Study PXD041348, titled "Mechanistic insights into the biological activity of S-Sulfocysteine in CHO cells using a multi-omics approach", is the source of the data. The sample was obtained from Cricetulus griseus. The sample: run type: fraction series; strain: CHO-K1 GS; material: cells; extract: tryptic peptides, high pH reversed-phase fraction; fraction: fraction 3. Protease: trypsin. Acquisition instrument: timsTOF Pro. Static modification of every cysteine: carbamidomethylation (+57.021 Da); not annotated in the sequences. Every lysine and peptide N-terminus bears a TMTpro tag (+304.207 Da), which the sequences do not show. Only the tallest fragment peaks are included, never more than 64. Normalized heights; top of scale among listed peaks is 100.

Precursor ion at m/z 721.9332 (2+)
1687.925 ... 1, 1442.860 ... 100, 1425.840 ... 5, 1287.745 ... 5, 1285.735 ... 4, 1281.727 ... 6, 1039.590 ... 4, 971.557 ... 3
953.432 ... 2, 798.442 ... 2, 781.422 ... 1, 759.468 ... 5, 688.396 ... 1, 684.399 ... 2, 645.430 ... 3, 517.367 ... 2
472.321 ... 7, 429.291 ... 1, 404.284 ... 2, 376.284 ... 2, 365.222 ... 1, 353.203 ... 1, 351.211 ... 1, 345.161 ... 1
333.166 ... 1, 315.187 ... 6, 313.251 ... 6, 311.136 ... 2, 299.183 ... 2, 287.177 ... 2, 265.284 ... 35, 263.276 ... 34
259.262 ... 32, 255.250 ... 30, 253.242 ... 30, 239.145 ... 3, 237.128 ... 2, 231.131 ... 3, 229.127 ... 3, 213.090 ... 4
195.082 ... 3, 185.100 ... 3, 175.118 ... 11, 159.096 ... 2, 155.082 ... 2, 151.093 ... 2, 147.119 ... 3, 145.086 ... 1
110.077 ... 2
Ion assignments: {"y1 +R": 175.118, "y4 +LAL": 472.321, "y6 +PD": 684.399, "y7 +N": 798.442, "y9 +LQ": 1039.590, "b1 +V": 404.284, "b2 +L": 517.367, "b3 +Q": 645.430, "b4 +N": 759.468, "b6 +PD": 971.557, "y7-17": 781.422, "a1": 376.284, "parent": 1442.860}
Matches:
- VLQNPDLALR, probable, 85%
- none of these, outside chance, 15%
Error: -4.1 ppm; Matched intensity: 37%; Neutral mass: 1441.852 Da; Peptide ends: one end was not made by the enzyme; Order not fixed by the main ion series: P5-D6, L7-L9